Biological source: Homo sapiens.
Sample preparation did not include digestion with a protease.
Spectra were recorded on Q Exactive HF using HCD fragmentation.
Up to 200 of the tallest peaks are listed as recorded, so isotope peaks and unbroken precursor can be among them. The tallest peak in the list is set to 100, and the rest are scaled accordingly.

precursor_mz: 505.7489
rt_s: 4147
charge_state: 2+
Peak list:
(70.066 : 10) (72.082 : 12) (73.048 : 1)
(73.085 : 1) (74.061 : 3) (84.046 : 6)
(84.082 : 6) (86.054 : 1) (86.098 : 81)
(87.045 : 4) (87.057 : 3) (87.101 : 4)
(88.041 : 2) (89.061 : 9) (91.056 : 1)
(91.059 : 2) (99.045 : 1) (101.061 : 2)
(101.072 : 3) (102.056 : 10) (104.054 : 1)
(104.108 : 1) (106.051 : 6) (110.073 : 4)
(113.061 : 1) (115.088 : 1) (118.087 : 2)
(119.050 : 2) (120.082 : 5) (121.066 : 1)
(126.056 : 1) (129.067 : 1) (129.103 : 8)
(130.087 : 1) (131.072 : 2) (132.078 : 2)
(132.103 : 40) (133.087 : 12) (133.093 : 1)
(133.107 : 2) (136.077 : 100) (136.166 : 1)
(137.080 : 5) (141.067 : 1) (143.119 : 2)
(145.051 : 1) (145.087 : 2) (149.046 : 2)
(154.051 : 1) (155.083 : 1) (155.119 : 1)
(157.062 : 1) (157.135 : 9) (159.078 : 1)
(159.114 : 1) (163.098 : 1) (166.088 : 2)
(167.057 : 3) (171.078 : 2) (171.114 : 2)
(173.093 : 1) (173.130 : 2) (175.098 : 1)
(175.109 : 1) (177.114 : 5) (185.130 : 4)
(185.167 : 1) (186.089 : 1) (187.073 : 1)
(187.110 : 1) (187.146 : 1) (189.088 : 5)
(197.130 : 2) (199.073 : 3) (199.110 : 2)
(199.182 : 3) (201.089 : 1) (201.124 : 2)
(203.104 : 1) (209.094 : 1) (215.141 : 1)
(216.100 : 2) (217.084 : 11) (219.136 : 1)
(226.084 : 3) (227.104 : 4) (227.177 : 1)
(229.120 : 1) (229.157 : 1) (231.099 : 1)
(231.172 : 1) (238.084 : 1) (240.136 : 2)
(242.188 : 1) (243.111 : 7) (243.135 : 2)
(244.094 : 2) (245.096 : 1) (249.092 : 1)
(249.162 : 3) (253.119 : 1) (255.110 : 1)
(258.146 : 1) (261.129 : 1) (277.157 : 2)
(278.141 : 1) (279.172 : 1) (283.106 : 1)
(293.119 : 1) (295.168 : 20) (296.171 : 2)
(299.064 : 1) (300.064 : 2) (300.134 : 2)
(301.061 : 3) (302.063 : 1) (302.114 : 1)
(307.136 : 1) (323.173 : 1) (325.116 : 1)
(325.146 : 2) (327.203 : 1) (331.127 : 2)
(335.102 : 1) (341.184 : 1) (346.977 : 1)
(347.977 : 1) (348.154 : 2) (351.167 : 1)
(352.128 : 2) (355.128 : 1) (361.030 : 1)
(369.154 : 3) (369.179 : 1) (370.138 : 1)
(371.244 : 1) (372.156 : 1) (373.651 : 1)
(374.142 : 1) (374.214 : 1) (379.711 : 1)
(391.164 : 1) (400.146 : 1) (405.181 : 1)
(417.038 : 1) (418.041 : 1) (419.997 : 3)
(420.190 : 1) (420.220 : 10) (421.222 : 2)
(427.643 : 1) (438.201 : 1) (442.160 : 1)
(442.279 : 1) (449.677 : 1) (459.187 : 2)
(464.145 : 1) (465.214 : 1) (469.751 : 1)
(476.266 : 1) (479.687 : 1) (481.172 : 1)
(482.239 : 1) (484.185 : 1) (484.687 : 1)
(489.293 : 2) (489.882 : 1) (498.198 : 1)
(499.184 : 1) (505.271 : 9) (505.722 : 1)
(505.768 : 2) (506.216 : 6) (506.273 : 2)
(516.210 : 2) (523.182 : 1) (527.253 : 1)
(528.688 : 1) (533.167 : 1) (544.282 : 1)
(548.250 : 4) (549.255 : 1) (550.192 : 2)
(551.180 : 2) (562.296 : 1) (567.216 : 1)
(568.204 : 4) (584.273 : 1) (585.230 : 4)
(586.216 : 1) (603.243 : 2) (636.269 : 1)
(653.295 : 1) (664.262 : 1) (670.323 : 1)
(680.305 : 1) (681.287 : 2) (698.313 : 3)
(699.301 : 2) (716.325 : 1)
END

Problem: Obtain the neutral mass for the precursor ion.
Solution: Result 1009.483 Da; calc: (m/z − 1.00728) × 2.

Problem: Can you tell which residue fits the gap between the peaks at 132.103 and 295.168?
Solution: The gap is 163.065, which matches tyrosine (Y), residue mass 163.063.

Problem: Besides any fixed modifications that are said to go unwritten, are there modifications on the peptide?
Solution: None.

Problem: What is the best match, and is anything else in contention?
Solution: SENQGSIYL, secure

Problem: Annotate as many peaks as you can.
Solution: 84.046 is E-H2O immonium; 86.098 is L/I immonium; 87.057 is N immonium; 87.101 is L/I immonium M+1; 101.072 is Q immonium; 102.056 is E immonium; 132.103 is y1; 133.107 is y1 M+1; 136.077 is Y immonium; 137.080 is Y immonium M+1; 173.130 is int(SI-CO); 186.089 is int(QG); 189.088 is a2; 199.073 is b2-H2O; 201.124 is int(SI); 216.100 is int(EN-CO); 217.084 is b2; 226.084 is int(EN-H2O); 240.136 is int(GSI-H2O); 243.111 is int(NQ); 244.094 is int(EN); 245.096 is int(EN) M+1; 258.146 is int(GSI); 277.157 is y2-H2O; 295.168 is y2; 296.171 is y2 M+1; 300.134 is int(NQG); 331.127 is b3; 372.156 is int(ENQ); 442.160 is b4-NH3; 459.187 is b4; 498.198 is b5-H2O; 499.184 is b5-NH3; 516.210 is b5; 585.230 is b6-H2O; 586.216 is b6-NH3; 603.243 is b6; 698.313 is b7-H2O; 699.301 is b7-NH3; 716.325 is b7